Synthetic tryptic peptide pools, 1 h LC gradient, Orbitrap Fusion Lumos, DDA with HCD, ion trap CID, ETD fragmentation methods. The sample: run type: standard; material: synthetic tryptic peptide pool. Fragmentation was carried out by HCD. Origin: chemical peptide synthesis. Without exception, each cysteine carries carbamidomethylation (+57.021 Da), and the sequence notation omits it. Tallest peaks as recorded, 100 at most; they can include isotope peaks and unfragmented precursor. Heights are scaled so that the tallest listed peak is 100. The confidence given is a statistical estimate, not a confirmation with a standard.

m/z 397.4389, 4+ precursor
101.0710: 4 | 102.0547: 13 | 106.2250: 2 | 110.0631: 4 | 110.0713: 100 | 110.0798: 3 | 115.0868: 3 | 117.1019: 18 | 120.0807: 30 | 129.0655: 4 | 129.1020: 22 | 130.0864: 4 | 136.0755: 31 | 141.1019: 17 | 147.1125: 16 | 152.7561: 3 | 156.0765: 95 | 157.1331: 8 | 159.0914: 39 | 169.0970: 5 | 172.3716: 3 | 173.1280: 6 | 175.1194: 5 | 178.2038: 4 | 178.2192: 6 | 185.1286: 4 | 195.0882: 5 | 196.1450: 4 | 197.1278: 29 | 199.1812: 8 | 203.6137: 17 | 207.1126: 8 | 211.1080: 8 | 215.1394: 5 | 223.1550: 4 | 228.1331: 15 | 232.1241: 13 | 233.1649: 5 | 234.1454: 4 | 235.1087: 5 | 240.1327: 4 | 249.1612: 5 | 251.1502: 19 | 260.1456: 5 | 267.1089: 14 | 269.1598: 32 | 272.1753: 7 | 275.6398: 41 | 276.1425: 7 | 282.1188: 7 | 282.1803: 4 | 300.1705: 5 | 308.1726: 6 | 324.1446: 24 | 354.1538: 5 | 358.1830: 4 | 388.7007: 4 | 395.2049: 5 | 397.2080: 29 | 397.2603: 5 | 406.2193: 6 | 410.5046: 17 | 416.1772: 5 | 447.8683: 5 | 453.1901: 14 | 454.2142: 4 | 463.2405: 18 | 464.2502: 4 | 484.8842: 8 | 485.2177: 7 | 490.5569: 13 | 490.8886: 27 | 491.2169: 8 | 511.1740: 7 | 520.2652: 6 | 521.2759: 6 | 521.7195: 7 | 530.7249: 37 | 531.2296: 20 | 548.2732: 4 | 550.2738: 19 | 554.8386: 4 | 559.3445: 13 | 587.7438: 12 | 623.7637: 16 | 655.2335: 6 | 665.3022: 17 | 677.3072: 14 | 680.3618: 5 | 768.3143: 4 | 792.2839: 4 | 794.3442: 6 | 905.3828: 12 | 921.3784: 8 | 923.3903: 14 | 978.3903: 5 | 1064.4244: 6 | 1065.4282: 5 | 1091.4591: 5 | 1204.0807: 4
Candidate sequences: {"VQLWHEEDSGHLH": "99%"}
Formula: C70H99N21O22; Precursor error: -0.5 ppm; Explained intensity: 58%; Backbone bonds with an ion: 11 of 12; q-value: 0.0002; Specificity: one end was not made by the enzyme; Order taken from the database: V1-Q2
Labelled peaks: 156.0765 y1 +H | 269.1598 y2 +L | 406.2193 y3 +H | 203.6137 y3(2+) | 136.0755 y3(3+) | 463.2405 y4 +G | 232.1241 y4(2+) | 550.2738 y5 +S | 275.6398 y5(2+) | 665.3022 y6 +D | 794.3442 y7 +E | 923.3903 y8 +E | 530.7249 y9(2+) +H | 354.1538 y9(3+) | 623.7637 y10(2+) +W | 416.1772 y10(3+) | 228.1331 b2 +VQ | 251.1502 y2-18 | 324.1446 y6-18(2+) | 453.1901 y8-18(2+) | 521.7195 y9-18(2+) | 211.1080 b2-17 | 195.0882 int GH | 267.1089 int HE | 272.1753 int LW-28 | 282.1188 int SGH | 300.1705 int LW | 308.1726 int GHL | 395.2049 int SGHL | 511.1740 int HEED | 101.0710 imm(Q) | 102.0547 imm(E) | 110.0713 imm(H) | 159.0914 imm(W) | 276.1425 y5(2+) isotope | 464.2502 y4 isotope | 531.2296 y9(2+) isotope